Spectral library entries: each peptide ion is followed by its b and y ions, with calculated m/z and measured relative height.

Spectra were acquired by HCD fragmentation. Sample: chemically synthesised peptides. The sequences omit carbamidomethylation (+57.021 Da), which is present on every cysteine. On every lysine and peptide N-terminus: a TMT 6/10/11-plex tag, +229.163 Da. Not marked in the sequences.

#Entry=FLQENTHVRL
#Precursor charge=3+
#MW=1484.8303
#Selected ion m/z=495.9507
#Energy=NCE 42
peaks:
132.102: 1.0% [y1+]
262.669: 15.0% [y4++]
288.203: 14.0% [y2+]
313.193: 2.0% [y5++]
377.239: 100.0% [b1+]
387.271: 30.0% [y3+]
490.323: 69.0% [b2+]
524.330: 25.0% [y4+]
618.381: 29.0% [b3+]
625.378: 12.0% [y5+]
739.421: 10.0% [y6+]
747.424: 12.0% [b4+]
861.467: 5.0% [b5+]
868.464: 6.0% [y7+]
996.522: 1.0% [y8+]

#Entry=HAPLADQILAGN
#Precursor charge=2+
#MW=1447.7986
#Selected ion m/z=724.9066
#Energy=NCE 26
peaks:
133.061: 3.0% [y1+]
190.082: 4.0% [y2+]
261.119: 6.0% [y3+]
367.229: 2.0% [b1+]
374.203: 8.0% [y4+]
417.737: 3.0% [b6++]
438.266: 6.0% [b2+]
481.766: 97.0% [b7++]
487.287: 2.0% [y5+]
538.309: 100.0% [b8++]
594.851: 50.0% [b9++]
630.369: 21.0% [b10++]
648.403: 4.0% [b4+]
658.880: 13.0% [b11++]
719.440: 4.0% [b5+]
730.373: 2.0% [y7+]
834.467: 9.0% [b6+]
962.526: 21.0% [b7+]
1011.547: 3.0% [y10+]
1075.610: 27.0% [b8+]
1188.694: 12.0% [b9+]
1259.731: 3.0% [b10+]

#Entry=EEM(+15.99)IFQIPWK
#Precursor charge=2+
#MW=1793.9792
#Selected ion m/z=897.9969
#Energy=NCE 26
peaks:
359.213: 6.0% [b1+]
376.276: 15.0% [y1+]
488.255: 10.0% [b2+]
562.355: 3.0% [y2+]
635.291: 6.0% [b3+]
659.408: 100.0% [y3+]
748.375: 10.0% [b4+]
772.492: 13.0% [y4+]
895.443: 7.0% [b5+]
900.550: 7.0% [y5+]
1023.502: 21.0% [b6+]
1047.619: 12.0% [y6+]
1136.586: 45.0% [b7+]
1160.703: 3.0% [y7+]
1307.738: 3.0% [y8+]
1419.718: 4.0% [b9+]
1436.781: 2.0% [y9+]

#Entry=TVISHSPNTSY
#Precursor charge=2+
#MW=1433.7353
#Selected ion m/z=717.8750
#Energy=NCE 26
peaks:
269.113: 1.0% [y2+]
331.218: 3.0% [b1+]
370.161: 3.0% [y3+]
384.234: 3.0% [b5++]
427.750: 12.0% [b6++]
430.286: 7.0% [b2+]
476.277: 3.0% [b7++]
533.298: 28.0% [b8++]
543.370: 15.0% [b3+]
581.257: 57.0% [y5+]
583.822: 27.0% [b9++]
627.338: 19.0% [b10++]
630.402: 18.0% [b4+]
668.289: 20.0% [y6+]
767.461: 44.0% [b5+]
805.348: 4.0% [y7+]
854.493: 100.0% [b6+]
892.380: 6.0% [y8+]
1005.464: 1.0% [y9+]
1065.589: 2.0% [b8+]

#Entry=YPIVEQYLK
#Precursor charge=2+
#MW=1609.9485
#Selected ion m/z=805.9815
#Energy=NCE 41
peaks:
376.276: 68.0% [y1+]
393.234: 100.0% [b1+]
489.360: 39.0% [y2+]
490.286: 20.0% [b2+]
603.370: 29.0% [b3+]
652.423: 29.0% [y3+]
702.439: 15.0% [b4+]
780.482: 18.0% [y4+]
831.481: 16.0% [b5+]
909.524: 19.0% [y5+]
959.540: 11.0% [b6+]
1008.593: 14.0% [y6+]
1121.677: 3.0% [y7+]
1122.603: 5.0% [b7+]
1218.729: 16.0% [y8+]

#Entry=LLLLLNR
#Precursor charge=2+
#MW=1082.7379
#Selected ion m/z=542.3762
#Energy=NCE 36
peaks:
175.119: 59.0% [y1+]
289.162: 8.0% [y2+]
343.254: 48.0% [b1+]
402.246: 8.0% [y3+]
456.338: 43.0% [b2+]
515.330: 14.0% [y4+]
569.422: 89.0% [b3+]
628.414: 26.0% [y5+]
682.506: 100.0% [b4+]
741.498: 55.0% [y6+]
795.591: 33.0% [b5+]
909.633: 22.0% [b6+]